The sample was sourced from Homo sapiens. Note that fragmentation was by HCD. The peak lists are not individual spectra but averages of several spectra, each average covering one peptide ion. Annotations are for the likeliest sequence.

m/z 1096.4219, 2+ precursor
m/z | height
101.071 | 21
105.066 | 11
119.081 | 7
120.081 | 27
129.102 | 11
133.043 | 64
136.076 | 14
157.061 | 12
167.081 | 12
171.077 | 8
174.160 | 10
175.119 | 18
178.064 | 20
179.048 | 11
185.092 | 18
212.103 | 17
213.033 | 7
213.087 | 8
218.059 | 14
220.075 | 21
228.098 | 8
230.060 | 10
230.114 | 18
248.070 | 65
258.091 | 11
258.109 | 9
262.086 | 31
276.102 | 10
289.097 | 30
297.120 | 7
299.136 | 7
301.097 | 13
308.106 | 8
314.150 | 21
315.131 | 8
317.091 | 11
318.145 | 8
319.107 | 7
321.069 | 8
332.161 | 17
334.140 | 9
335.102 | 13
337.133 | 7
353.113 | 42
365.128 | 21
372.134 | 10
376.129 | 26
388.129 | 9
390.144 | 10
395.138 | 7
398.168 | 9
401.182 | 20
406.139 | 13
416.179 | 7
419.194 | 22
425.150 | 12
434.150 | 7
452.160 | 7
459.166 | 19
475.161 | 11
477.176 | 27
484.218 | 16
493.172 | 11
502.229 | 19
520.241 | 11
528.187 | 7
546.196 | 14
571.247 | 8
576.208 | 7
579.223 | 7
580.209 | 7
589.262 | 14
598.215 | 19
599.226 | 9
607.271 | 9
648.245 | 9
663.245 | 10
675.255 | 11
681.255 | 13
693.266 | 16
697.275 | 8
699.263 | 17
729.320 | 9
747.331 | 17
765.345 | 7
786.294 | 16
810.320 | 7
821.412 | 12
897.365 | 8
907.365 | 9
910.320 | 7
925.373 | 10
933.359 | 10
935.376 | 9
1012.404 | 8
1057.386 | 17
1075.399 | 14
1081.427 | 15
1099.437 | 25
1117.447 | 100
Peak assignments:
101.071,imm. Q
120.081,imm. F
133.043,imm. C(cam)
220.075,a2
230.060,b2-H2O
248.070,b2
301.097,internal GTC[Carbamidomethyl]-H2O
314.150,internal FPS-H2O
319.107,internal GTC[Carbamidomethyl]
332.161,internal FPS
335.102,y3-H2O
353.113,y3
365.128,internal FC[Carbamidomethyl]G
372.134,internal C[Carbamidomethyl]QT-H2O
376.129,b3
390.144,internal C[Carbamidomethyl]QT
395.138,internal SFC[Carbamidomethyl]
406.139,internal SGTC[Carbamidomethyl]
419.194,internal PSFS
452.160,internal SFC[Carbamidomethyl]G
459.166,b4-H2O
477.176,b4
493.172,y5-H2O
520.241,internal PSFST
546.196,b5-H2O
580.209,y6-H2O
598.215,y6
599.226,y6 isotope
607.271,internal PSFSTS
681.255,y7-H2O
693.266,b6-H2O
699.263,y7
786.294,y8
910.320,b8-H2O
933.359,y9
1057.386,b9-H2O
1075.399,b9
1099.437,y11-H2O
1117.447,y11
Call: SC[Carbamidomethyl]QTSFC[Carbamidomethyl]GFPSFSTSGTC[Carbamidomethyl]SS [very likely, 90%]
Modifications: carbamidomethylation on C2, carbamidomethylation on C7 and carbamidomethylation on C18
Molecular formula: C89H130N24O35S3
Calculated mass: 2190.8293 Da
Matched intensity: 54%
Cleavages seen: 9 of 19
Organism: Homo sapiens